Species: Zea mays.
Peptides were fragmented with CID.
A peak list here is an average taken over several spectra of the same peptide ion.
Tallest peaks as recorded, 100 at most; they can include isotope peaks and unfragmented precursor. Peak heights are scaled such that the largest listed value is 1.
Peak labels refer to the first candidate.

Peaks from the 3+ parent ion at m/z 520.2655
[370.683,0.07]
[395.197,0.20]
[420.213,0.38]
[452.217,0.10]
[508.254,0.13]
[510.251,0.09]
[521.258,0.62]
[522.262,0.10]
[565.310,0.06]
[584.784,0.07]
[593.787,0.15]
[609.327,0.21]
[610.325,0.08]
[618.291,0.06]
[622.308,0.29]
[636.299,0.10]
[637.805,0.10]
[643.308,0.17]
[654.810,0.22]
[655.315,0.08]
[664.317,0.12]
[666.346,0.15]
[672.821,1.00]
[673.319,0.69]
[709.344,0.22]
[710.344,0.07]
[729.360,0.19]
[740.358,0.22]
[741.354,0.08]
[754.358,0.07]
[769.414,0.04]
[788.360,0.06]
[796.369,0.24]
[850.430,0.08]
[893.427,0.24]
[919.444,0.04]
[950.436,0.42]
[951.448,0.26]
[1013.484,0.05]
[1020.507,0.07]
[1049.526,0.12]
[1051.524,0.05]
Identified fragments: 420.21 -> y_4+, 622.31 -> y_6+ +TT, 709.34 -> y_7+ +S, 796.37 -> y_8+ +S, 893.43 -> y_9+ +P, 950.44 -> y_10+ +G, 593.79 -> y_12++ +HV, 672.82 -> y_14++ +AS, 729.36 -> y_15++ +L, 609.33 -> b_6+, 666.35 -> b_7+ +G, 850.43 -> b_9+ +PS, 584.78 -> y_12-H2O++, 664.32 -> y_14-NH3++, 919.44 -> b_10-H2O+, 1020.51 -> b_11-H2O+, 395.20 -> int(ASHV), 610.33 -> b_6+ isotope, 673.32 -> y_14++ isotope, 710.34 -> y_7+ isotope, 951.45 -> y_10+ isotope
Top candidate: TLASHVGPSSTTGTSR, probability 99%
Share of listed intensity explained: 67%